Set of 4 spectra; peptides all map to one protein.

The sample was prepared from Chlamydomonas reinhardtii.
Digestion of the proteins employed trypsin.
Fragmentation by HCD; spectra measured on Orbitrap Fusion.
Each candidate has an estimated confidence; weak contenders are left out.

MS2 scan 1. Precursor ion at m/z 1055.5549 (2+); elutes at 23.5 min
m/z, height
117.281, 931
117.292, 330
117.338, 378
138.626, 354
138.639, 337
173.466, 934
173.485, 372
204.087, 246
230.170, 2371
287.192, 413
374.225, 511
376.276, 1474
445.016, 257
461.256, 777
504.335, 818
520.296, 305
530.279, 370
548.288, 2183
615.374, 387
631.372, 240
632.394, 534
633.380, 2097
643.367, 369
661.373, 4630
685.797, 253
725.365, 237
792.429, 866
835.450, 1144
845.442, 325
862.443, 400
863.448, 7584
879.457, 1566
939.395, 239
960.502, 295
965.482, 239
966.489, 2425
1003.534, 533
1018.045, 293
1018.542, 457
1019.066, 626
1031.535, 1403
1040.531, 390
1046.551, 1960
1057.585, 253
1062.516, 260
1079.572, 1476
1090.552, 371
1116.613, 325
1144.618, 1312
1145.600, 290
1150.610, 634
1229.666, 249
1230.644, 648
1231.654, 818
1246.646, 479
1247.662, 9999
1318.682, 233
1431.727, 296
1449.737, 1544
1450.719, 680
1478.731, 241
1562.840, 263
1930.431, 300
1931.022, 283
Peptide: [+229.1629]-GSSSLW[+15.9949]PALSSC[+57.0215]QQK[+229.1629], 90%
Annotated peaks: {"y9": 1247.662, "b6": 863.448, "b5": 661.373, "y6": 966.489, "intact tag": 230.170, "b4": 548.288, "a5": 633.380, "precursor-H2O^2": 1046.551, "y5": 879.457, "y10": 1449.737, "y7": 1079.572, "y1": 376.276, "b8": 1031.535, "b9": 1144.618, "a6": 835.450, "y4": 792.429, "y2": 504.335, "b10": 1231.654, "b3": 461.256, "y9-NH3": 1230.644, "y8": 1150.610, "y3": 632.394, "b2": 374.225, "b1": 287.192, "b4-H2O": 530.279, "b5-H2O": 643.367, "b6-H2O": 845.442, "a4": 520.296, "y10-H2O": 1431.727, "b7": 960.502, "b11": 1318.682}

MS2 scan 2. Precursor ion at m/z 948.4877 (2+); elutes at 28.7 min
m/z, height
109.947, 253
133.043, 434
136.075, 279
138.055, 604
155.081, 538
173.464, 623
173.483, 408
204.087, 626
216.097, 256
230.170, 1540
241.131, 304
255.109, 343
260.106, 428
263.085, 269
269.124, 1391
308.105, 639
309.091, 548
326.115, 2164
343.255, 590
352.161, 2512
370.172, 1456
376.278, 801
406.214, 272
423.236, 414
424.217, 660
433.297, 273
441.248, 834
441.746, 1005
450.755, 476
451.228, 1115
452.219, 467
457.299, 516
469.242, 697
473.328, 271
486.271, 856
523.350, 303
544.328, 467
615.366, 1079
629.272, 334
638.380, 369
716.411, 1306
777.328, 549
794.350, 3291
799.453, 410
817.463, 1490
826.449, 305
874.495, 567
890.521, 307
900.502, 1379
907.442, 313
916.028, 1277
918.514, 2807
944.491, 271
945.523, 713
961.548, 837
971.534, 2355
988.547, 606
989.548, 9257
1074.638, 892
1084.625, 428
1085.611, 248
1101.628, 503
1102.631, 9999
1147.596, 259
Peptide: [+229.1629]-INSATTTALPGNTVC[+57.0215]F, 99%
Annotated peaks: {"b9": 1102.631, "b8": 989.548, "y7": 794.350, "b7": 918.514, "b8-H2O": 971.534, "y2": 326.115, "intact tag": 230.170, "b6": 817.463, "internal PGNT": 370.172, "internal PGN": 269.124, "b7-H2O": 900.502, "b5": 716.411, "b4": 615.366, "a9": 1074.638, "a8": 961.548, "internal PGNTV": 469.242, "y2-H2O": 308.105, "b1": 343.255, "y7-NH3": 777.328, "internal PG": 155.081, "b2": 457.299, "b3": 544.328, "imm(C(cam))": 133.043, "b9-H2O": 1084.625, "internal VC[+57.0215]": 260.106, "b6-H2O": 799.453, "internal PGNTVC[+57.0215]": 629.272, "y8": 907.442, "a7": 890.521, "internal NT": 216.097, "b9-NH3": 1085.611}

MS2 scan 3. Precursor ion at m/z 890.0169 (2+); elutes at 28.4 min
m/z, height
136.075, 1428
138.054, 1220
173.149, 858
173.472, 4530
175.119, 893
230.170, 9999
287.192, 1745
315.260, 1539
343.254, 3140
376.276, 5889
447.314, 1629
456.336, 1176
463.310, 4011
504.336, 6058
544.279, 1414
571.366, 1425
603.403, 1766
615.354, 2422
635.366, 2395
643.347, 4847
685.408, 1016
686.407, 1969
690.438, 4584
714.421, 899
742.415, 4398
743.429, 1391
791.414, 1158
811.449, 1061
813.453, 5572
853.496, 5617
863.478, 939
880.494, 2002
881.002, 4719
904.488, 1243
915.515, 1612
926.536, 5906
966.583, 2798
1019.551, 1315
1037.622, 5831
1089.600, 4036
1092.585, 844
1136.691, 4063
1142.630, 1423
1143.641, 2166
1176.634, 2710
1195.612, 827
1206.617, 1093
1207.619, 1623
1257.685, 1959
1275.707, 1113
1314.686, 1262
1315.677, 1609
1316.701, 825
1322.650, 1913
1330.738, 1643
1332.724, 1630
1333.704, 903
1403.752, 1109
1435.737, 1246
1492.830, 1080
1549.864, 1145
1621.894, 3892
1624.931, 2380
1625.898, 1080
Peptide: [+229.1629]-GPC[+57.0215]VVALYSVGAK[+229.1629], 99%
Annotated peaks: {"intact tag": 230.170, "y3": 504.336, "b7": 926.536, "y1": 376.276, "y8": 1037.622, "y6": 853.496, "b6": 813.453, "b4": 643.347, "y5": 690.438, "b5": 742.415, "y9": 1136.691, "b8": 1089.600, "y7": 966.583, "b9": 1176.634, "a4": 615.354, "b10-H2O": 1257.685, "y4": 603.403, "b1": 287.192, "b11": 1332.724, "y2": 447.314, "imm(Y)": 136.075, "b3": 544.279, "b10": 1275.707, "b12": 1403.752, "y12": 1492.830, "a5": 714.421}

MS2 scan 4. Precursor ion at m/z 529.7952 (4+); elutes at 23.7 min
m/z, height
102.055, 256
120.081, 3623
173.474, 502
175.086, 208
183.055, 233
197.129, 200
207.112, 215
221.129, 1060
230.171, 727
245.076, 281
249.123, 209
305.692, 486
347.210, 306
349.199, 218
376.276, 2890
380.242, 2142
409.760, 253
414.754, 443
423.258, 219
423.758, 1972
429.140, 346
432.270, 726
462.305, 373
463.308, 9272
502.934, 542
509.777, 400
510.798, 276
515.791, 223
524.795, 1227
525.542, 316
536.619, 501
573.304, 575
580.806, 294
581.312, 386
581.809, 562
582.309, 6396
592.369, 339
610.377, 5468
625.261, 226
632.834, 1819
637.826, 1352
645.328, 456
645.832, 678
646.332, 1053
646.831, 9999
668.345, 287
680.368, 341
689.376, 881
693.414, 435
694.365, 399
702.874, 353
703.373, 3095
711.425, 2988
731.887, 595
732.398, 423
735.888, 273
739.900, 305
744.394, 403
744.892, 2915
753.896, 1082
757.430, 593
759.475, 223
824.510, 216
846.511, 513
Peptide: [+229.1629]-K[+229.1629]GDSW[+15.9949]DELTFSK[+229.1629], 90%
Annotated peaks: {"b7^2": 646.831, "y2": 463.308, "b6^2": 582.309, "y3": 610.377, "imm(F)": 120.081, "b8^2": 703.373, "y4": 711.425, "b9-H2O^2": 744.892, "y1": 376.276, "b3^2": 380.242, "b4^2": 423.758, "b7-H2O^2": 637.826, "b5^2": 524.795, "b9^2": 753.896, "internal TF-CO": 221.129, "intact tag": 230.171, "b6-H2O^2": 573.304, "b4": 846.511, "y3^2": 305.692, "b4-H2O^2": 414.754, "y4-H2O": 693.414, "b8-H2O^2": 694.365, "y3-H2O": 592.369, "precursor-NH3^4": 525.542, "y4-H2O^2": 347.210, "internal DE": 245.076, "imm(E)": 102.055, "b3": 759.475, "b5-H2O^2": 515.791, "y5": 824.510, "internal TF": 249.123}

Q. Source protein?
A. Pherophorin domain-containing protein (CHLRE_09g396100v5, A0A2K3DD77).

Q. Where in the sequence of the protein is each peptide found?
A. GSSSLWPALSSCQQK (18-32), INSATTTALPGNTVCF (40-55), KGDSWDELTFSK (109-120), GPCVVALYSVGAK (153-165).

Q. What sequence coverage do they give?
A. Covered residues: 56/175 (32%).